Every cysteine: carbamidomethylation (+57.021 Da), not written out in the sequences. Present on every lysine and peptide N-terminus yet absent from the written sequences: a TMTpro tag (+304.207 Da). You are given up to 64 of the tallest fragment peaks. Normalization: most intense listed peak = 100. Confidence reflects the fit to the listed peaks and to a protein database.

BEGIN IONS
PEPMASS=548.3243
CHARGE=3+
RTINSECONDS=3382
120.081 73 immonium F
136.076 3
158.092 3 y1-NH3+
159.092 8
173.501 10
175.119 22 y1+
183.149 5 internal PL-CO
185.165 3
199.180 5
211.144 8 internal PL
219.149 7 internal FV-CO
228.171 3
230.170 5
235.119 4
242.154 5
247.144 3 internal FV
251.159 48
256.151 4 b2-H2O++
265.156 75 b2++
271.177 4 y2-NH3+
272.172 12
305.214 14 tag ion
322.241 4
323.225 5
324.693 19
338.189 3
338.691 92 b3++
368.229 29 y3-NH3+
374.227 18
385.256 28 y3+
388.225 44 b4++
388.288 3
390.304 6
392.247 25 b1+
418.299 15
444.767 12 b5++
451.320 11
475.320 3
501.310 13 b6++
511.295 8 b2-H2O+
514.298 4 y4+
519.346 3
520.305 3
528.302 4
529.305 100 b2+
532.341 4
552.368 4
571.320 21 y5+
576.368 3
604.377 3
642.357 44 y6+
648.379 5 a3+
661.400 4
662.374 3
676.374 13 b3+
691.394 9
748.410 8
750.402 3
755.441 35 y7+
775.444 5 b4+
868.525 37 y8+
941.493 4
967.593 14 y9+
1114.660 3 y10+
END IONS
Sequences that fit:
1. SHFVLIAGEPLR [firm]
Explained intensity: 75% | Cleavages seen: 10 of 11 | From protein: Pirin (Pir, Q5M827) | Location: 236-247 | Taxon: Rattus norvegicus | Precursor neutral mass: 1641.951 Da | Order not shown by the fragments: P10-L11

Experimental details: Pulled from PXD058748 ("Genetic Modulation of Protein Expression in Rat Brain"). The sample analysed here came from Rattus norvegicus. The digest was prepared with trypsin. Fragment spectra were generated by HCD and measured on Orbitrap Fusion.